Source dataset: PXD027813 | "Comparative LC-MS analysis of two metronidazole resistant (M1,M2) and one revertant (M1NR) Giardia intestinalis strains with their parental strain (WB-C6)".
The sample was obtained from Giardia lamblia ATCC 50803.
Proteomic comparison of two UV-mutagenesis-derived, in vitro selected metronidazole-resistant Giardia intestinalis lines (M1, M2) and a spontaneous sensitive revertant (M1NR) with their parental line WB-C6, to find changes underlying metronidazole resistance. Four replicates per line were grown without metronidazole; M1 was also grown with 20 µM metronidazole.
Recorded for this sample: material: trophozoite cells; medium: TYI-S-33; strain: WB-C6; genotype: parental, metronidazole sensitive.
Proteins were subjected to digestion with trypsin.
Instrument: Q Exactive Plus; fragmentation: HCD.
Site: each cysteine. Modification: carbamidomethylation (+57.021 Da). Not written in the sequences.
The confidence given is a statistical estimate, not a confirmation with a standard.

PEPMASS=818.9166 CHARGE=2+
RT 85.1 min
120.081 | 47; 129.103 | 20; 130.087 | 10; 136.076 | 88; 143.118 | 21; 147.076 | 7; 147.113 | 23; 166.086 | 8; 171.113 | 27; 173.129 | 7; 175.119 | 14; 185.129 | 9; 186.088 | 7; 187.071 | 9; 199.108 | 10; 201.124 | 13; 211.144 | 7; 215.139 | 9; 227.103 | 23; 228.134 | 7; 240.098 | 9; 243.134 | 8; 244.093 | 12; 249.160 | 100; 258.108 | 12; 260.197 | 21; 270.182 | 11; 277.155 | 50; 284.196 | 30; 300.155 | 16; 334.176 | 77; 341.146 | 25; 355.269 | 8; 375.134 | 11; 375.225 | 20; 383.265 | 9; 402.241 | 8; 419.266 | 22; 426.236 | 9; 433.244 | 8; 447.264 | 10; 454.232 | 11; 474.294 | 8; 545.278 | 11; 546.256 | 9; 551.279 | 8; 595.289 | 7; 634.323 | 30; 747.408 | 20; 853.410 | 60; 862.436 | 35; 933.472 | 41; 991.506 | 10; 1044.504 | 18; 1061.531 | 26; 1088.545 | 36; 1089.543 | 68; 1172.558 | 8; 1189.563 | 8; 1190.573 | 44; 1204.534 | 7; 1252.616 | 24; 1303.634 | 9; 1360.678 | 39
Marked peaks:
- y1, 147.113
- y2, 260.197
- y3, 375.225
- y4, 474.294
- y5, 634.323
- y6, 747.408
- y7, 862.436
- y8, 933.472
- y9, 1061.531
- y10, 1190.573
- y12, 1360.678
- b2, 277.155
- b3, 334.176
- b4, 447.264
- y1-18, 129.103
- y1-17, 130.087
- y9-17, 1044.504
- y10-18, 1172.558
- a2, 249.160
- a4, 419.266
- int LG-28, 143.118
- int LG, 171.113
- int AD, 187.071
- int LE-28, 215.139
- int EQ-18, 240.098
- int LE, 243.134
- int EQ, 258.108
- int LGL, 284.196
- int GLE, 300.155
- int CVD, 375.134
- Y immonium, 136.076
Candidate: YLGLEQADICVDIK [0.99]
Modified residues: only the fixed ones | Calculated monoisotopic mass: 1635.8178 Da | Precursor mass error: +0.5 ppm | Matched intensity: 63% | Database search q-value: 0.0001 | Protein: Arginine deiminase (GL50803_00112103, E2RU36) | Protein's organism: Giardia intestinalis | Neutral mass: 1635.819 Da